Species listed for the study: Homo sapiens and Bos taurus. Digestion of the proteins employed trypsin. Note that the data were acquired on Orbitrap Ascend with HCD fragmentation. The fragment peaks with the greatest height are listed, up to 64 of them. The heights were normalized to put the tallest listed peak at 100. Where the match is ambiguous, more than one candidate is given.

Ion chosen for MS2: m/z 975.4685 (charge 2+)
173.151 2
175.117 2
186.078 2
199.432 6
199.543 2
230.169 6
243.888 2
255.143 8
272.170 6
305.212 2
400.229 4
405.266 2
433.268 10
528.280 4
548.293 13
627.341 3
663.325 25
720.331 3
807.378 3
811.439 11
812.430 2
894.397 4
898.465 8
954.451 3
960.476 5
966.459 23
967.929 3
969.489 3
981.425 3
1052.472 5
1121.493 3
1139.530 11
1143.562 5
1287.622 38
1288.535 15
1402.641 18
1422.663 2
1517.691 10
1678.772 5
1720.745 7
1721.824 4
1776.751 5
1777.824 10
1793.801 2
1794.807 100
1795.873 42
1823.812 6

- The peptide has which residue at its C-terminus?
  R (arginine).

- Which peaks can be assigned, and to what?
  y1 = 175.117, y2-NH3 = 255.143, y2 = 272.170, cleaved tag = 305.212, y4 = 400.229, b1 = 433.268, y5 = 528.280, b2 = 548.293, y6 = 627.341, b3 = 663.325, b4 = 720.331, b5 = 807.378, y8 = 811.439, b6 = 894.397, y9 = 898.465, parent-H2O++ = 966.459, y10 = 969.489, b7 = 981.425, b8 = 1052.472, b9-H2O = 1121.493, b9 = 1139.530, y12 = 1143.562, y14 = 1287.622, y15 = 1402.641, b12 = 1422.663, y16 = 1517.691, b15 = 1678.772

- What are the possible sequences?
  (+304.21)-QDDGSSSASPSVQGAPR, confident, 99%